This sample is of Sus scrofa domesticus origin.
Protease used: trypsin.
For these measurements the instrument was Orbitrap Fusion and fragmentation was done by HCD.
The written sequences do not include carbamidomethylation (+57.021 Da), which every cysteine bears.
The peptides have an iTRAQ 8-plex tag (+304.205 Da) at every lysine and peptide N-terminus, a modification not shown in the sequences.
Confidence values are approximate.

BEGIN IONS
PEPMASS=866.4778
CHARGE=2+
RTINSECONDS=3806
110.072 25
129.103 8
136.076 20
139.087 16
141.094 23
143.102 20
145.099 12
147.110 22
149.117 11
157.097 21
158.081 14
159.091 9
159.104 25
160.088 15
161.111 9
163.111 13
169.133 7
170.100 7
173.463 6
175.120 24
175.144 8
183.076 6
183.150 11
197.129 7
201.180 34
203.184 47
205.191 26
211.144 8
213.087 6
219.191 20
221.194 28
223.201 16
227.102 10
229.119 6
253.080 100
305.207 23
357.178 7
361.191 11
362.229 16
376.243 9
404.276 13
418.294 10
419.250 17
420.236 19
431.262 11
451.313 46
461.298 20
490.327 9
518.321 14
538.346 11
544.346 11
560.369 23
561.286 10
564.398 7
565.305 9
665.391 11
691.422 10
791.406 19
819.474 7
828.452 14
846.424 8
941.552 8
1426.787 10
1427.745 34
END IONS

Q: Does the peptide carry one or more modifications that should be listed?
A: None to report.

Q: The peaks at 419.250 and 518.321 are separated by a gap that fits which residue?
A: The peaks are 99.071 apart, matching valine (V) with residue mass 99.068.

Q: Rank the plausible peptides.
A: {"GGVFYIPEYLNR": "90%"}

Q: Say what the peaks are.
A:
175.12  y1
136.08  imm. Y
791.41  y6
419.25  b2
362.23  b1
828.45  b5
518.32  b3
665.39  b4
565.31  y4
490.33  a3
941.55  b6

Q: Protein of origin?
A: 5'-AMP-activated protein kinase catalytic subunit alpha-2 (PRKAA2, Q28948), residues 228 to 239 (shared; other genes: 2).

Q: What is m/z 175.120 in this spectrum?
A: What appears at m/z 175.120 is y1, namely the last residue (R), charge 1+.

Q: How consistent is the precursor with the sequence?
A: Error +6.5 ppm vs. calculated m/z 866.4722.